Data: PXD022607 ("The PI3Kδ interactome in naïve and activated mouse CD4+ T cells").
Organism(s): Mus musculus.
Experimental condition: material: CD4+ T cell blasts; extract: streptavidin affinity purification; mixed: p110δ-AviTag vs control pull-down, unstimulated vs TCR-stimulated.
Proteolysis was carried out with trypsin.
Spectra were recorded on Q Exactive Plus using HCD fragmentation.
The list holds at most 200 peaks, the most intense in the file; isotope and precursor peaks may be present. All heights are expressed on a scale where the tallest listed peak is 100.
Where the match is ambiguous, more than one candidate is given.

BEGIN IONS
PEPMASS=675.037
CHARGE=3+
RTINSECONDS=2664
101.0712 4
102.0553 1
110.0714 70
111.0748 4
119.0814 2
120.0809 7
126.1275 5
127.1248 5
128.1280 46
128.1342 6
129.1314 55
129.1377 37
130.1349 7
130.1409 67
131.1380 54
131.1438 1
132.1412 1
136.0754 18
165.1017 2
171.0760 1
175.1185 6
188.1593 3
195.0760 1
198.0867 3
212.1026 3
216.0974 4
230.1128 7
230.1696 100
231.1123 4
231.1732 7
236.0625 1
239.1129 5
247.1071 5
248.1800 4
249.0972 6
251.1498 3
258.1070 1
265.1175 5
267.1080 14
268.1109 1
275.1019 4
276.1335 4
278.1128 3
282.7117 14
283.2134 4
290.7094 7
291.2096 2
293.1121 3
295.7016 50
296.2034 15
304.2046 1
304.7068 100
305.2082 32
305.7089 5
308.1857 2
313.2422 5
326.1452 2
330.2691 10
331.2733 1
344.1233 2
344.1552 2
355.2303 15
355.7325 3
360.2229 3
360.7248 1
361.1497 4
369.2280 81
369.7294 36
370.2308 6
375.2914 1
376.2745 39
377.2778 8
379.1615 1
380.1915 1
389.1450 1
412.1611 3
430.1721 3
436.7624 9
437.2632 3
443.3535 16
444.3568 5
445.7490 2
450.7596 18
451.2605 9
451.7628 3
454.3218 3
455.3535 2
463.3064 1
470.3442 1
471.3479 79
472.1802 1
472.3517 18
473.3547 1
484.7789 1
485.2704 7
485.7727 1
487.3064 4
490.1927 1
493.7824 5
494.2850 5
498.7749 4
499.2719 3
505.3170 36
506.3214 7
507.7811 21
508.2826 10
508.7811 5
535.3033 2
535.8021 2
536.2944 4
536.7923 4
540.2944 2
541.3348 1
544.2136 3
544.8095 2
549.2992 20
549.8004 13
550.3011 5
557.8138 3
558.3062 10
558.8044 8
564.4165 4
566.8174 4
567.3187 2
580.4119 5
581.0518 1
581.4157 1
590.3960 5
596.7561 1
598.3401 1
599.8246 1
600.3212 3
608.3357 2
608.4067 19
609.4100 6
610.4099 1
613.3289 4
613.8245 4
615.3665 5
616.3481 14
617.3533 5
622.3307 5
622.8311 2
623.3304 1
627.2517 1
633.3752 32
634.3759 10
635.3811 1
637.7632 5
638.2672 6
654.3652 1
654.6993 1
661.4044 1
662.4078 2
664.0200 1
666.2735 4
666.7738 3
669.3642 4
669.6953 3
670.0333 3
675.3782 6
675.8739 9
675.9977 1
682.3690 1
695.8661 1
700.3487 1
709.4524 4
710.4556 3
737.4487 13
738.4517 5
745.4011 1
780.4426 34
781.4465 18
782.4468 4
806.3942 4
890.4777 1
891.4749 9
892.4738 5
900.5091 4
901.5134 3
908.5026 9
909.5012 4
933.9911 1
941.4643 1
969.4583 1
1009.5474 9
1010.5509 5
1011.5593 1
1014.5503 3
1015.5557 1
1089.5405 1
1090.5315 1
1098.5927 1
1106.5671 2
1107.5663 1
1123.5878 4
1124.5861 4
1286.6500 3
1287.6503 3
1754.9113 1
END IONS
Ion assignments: 376.2745 = y1 +K(+229.16) | 505.3170 = y2 +E | 633.3752 = y3 +Q | 780.4426 = y4 +F | 908.5026 = y5 +Q | 1009.5474 = y6 +T | 1123.5878 = y7 +N | 1286.6500 = y8 +Y | 471.3479 = b2 +(+229.16)-KL | 608.4067 = b3 +H | 304.7068 = b3(2+) | 737.4487 = b4 +E | 369.2280 = b4(2+) | 900.5091 = b5 +Y | 450.7596 = b5(2+) | 1014.5503 = b6 +N | 507.7811 = b6(2+) | 558.3062 = b7(2+) +T | 622.3307 = b8(2+) +Q | 695.8661 = b9(2+) +F | 487.3064 = y2-H2O | 615.3665 = y3-H2O | 616.3481 = y3-NH3 | 308.1857 = y3-H2O(2+) | 891.4749 = y5-NH3 | 445.7490 = y5-H2O(2+) | 1106.5671 = y7-NH3 | 454.3218 = b2-NH3 | 590.3960 = b3-H2O | 295.7016 = b3-H2O(2+) | 360.2229 = b4-H2O(2+) | 498.7749 = b6-H2O(2+) | 549.2992 = b7-H2O(2+) | 613.3289 = b8-H2O(2+) | 613.8245 = b8-NH3(2+) | 330.2691 = a1 | 443.3535 = a2 | 580.4119 = a3 | 709.4524 = a4 | 669.3642 = precursor-NH3(3+) | 198.0867 = int(NT-H2O) | 212.1026 = int(TQ-H2O) | 216.0974 = int(NT) | 230.1128 = int(TQ) | 239.1129 = int(HE-CO) | 249.0972 = int(HE-H2O) | 251.1498 = int(LH) | 258.1070 = int(QE) | 265.1175 = int(EY-CO) | 267.1080 = int(HE) | 275.1019 = int(EY-H2O) | 276.1335 = int(QF) | 278.1128 = int(YN) | 293.1121 = int(EY) | 326.1452 = int(NTQ-H2O) | 344.1552 = int(NTQ) | 361.1497 = int(YNT-H2O) | 379.1615 = int(YNT) | 380.1915 = int(LHE) | 412.1611 = int(HEY-H2O) | 430.1721 = int(HEY) | 544.2136 = int(HEYN) | 101.0712 = imm Q | 102.0553 = imm E | 110.0714 = imm H | 120.0809 = imm F | 136.0754 = imm Y | 230.1696 = cleaved tag | 126.1275 = reporter ion | 127.1248 = reporter ion | 128.1280 = reporter ion | 128.1342 = reporter ion | 129.1314 = reporter ion | 129.1377 = reporter ion | 130.1349 = reporter ion | 130.1409 = reporter ion | 131.1380 = reporter ion | 131.1438 = reporter ion | 111.0748 = imm H+i | 132.1412 = reporter ion+i | 231.1732 = cleaved tag+i | 268.1109 = int(HE)+i | 296.2034 = b3-H2O(2+)+i | 305.2082 = b3(2+)+i | 305.7089 = b3(2+)+2i | 331.2733 = a1+i | 360.7248 = b4-H2O(2+)+i | 369.7294 = b4(2+)+i | 370.2308 = b4(2+)+2i | 377.2778 = y1+i | 444.3568 = a2+i | 451.2605 = b5(2+)+i | 451.7628 = b5(2+)+2i | 472.3517 = b2+i | 473.3547 = b2+2i | 499.2719 = b6-H2O(2+)+i | 506.3214 = y2+i | 508.2826 = b6(2+)+i | 508.7811 = b6(2+)+2i | 549.8004 = b7-H2O(2+)+i | 550.3011 = b7-H2O(2+)+2i | 558.8044 = b7(2+)+i | 581.4157 = a3+i | 609.4100 = b3+i | 610.4099 = b3+2i | 617.3533 = y3-NH3+i | 622.8311 = b8(2+)+i | 623.3304 = b8(2+)+2i | 634.3759 = y3+i | 635.3811 = y3+2i | 669.6953 = precursor-NH3(3+)+i | 670.0333 = precursor-NH3(3+)+2i | 710.4556 = a4+i | 738.4517 = b4+i | 781.4465 = y4+i | 782.4468 = y4+2i | 892.4738 = y5-NH3+i | 901.5134 = b5+i | 909.5012 = y5+i | 1010.5509 = y6+i | 1011.5593 = y6+2i | 1015.5557 = b6+i | 1107.5663 = y7-NH3+i | 1124.5861 = y7+i | 1287.6503 = y8+i
ID: (+229.16)-KLHEYNTQFQEK(+229.16)
Probability correct: 80%
Runners-up: K(+229.16)LHEYNTQFQEK(+229.16) (15%)
Positional isomers that this scan does not fully resolve.